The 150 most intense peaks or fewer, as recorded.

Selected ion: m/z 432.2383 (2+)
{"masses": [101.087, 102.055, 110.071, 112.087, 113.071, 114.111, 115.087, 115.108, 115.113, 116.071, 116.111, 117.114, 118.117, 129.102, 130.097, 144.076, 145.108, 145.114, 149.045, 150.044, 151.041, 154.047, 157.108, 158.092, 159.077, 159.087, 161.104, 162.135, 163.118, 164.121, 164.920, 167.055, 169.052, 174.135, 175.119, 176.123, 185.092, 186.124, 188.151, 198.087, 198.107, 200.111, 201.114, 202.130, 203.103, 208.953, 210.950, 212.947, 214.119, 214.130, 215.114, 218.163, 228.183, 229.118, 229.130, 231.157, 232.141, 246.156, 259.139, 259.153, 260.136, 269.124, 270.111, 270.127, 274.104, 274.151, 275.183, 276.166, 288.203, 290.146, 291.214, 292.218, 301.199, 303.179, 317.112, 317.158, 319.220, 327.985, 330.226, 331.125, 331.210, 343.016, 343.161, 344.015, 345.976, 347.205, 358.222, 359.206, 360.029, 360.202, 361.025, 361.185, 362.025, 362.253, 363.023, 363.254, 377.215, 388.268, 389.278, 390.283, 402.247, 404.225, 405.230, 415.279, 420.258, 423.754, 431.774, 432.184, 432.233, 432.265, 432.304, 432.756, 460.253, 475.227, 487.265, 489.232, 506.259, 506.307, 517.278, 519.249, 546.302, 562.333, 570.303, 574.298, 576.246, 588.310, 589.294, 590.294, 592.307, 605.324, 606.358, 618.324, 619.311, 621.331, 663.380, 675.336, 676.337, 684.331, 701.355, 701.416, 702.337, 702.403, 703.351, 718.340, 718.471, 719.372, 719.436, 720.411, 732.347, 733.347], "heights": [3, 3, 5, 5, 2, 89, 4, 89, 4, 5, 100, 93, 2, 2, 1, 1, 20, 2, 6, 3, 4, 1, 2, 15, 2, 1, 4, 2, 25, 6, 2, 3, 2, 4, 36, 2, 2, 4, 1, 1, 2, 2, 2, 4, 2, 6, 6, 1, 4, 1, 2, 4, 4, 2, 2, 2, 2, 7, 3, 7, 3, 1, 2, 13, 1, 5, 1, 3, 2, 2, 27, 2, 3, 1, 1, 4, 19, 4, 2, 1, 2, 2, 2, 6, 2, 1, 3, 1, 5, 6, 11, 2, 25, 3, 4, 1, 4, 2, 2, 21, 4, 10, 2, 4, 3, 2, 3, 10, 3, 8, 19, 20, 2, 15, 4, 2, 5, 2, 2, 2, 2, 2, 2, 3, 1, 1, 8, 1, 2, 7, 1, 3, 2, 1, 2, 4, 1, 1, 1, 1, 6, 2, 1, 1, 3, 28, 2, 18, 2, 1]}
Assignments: 175.119 y1, 347.205 y3, 404.225 y4, 519.249 y5, 246.156 b1, 460.253 b3, 517.278 b4, 618.324 b5, 157.108 y1-H2O, 158.092 y1-NH3, 229.130 y2-NH3, 218.163 a1, 112.087 immonium R-NH3, 145.108 intact tag, 114.111 reporter ion, 115.108 reporter ion, 115.113 reporter ion, 116.111 reporter ion, 117.114 reporter ion, 118.117 reporter ion M+1, 176.123 y1 M+1, 405.230 y4 M+1
Suggested sequence: (+144.10)-TVDGTAR - likely
Observed mass: 862.462 Da

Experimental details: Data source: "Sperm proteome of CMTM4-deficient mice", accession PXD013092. This one is from Mus musculus. Sample conditions: material: sperm; itraq mix: Cmtm4 knockout and wild type. The sample was digested using trypsin. Instrument of acquisition: Q Exactive.